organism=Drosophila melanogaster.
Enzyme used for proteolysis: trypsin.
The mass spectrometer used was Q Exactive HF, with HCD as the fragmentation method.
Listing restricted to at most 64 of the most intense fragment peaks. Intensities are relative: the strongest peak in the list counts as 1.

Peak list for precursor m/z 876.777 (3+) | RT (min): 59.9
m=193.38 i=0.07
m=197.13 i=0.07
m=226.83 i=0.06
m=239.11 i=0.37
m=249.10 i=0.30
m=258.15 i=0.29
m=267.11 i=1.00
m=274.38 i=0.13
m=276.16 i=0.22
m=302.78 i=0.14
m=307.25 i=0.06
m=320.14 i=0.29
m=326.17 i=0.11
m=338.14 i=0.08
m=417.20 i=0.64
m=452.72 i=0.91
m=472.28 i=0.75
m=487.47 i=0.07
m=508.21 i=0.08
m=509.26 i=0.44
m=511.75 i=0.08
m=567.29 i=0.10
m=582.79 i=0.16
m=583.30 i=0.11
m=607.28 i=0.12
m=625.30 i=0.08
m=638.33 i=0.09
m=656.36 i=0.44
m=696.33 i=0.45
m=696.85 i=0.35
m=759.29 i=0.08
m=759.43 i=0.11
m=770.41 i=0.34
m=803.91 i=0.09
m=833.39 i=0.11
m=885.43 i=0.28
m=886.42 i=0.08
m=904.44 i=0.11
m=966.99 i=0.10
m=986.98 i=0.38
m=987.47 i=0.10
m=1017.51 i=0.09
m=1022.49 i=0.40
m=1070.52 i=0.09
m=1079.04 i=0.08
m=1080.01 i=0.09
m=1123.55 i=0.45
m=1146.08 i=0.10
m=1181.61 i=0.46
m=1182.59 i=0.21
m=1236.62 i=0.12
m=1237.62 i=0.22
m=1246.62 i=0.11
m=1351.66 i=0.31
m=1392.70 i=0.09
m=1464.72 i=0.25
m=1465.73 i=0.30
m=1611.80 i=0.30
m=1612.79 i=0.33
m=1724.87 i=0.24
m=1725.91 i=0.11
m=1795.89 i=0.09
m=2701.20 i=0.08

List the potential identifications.
HEATSVAHALFLDLTHDNPSPVEK (very high, 99%)

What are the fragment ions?
197.13 PV internal
239.11 a2
249.10 b2-H2O
258.15 y2-H2O
267.11 b2
276.16 y2
320.14 b3-H2O
326.17 PVE internal
338.14 b3
417.20 b8(2+)
452.72 b9(2+)
472.28 y4
508.21 b5-H2O
509.26 b10(2+)
511.75 y9(2+)
582.79 b11(2+)
607.28 b6-H2O
625.30 b6
656.36 y6
696.33 b7
696.85 b13(2+)
770.41 y7
803.91 b15(2+)
833.39 b8
885.43 y8
886.42 b9-H2O
904.44 b9
966.99 y17(2+)
986.98 b18(2+)
1017.51 b10
1022.49 y9
1070.52 b20-NH3(2+)
1079.04 b20(2+)
1123.55 y10
1146.08 y21(2+)
1181.61 y22(2+)
1236.62 y11
1237.62 y23-NH3(2+)
1351.66 y12
1392.70 b13
1464.72 y13
1465.73 y13 13C
1611.80 y14
1612.79 y14 13C
1724.87 y15
1795.89 y16

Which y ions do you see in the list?
y2, y4, y6, y7, y8, y9, y10, y11, y12, y13, y14, y15, y16, y17, y21 and y22.

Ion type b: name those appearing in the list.
b2, b3, b6, b7, b8, b9, b10, b11, b13, b15, b18 and b20.